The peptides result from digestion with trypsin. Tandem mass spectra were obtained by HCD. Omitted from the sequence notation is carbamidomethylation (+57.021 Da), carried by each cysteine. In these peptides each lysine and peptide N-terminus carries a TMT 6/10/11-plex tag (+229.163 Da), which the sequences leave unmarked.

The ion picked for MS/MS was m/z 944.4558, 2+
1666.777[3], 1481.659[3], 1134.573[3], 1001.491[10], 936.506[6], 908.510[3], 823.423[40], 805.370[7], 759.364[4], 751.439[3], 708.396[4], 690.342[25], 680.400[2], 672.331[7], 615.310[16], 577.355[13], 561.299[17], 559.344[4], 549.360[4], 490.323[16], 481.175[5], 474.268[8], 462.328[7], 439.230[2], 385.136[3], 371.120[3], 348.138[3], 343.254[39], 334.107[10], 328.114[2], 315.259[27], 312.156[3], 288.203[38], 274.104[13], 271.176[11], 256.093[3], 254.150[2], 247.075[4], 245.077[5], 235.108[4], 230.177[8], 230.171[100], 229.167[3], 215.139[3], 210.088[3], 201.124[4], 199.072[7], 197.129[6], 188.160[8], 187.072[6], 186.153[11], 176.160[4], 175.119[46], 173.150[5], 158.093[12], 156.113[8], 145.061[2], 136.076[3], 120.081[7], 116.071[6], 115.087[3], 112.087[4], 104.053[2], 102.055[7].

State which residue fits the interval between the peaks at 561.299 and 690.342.
The match is glutamate (E): gap 129.043, residue mass 129.043.

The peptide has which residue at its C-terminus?
Arginine [R].

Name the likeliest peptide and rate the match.
LFSMDLM(+15.99)DESGEIR
Probability correct: 99%

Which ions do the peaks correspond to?
- 175.12: y1
- 288.20: y2
- 474.27: y4
- 561.30: y5
- 690.34: y6
- 805.37: y7
- 343.25: b1
- 490.32: b2
- 577.36: b3
- 708.40: b4
- 823.42: b5
- 936.51: b6
- 158.09: y1-NH3
- 271.18: y2-NH3
- 672.33: y6-H2O
- 1001.49: y9-CH4SO
- 1481.66: y13-CH4SO
- 559.34: b3-H2O
- 1134.57: b8-CH4SO
- 315.26: a1
- 462.33: a2
- 549.36: a3
- 680.40: a4
- 908.51: a6
- 145.06: internal SG
- 187.07: internal GE
- 235.11: internal FS
- 245.08: internal DE
- 247.08: internal MD
- 256.09: internal ESG-H2O
- 274.10: internal ESG
- 334.11: internal SMD
- 481.18: internal FSMD
- 102.06: Imm-E
- 104.05: Imm-M
- 112.09: Imm-R-NH3
- 120.08: Imm-F
- 230.17: tag ion

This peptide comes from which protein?
Replication protein A 70 kDa DNA-binding subunit (RPA1, Q24492), residues 203 to 216.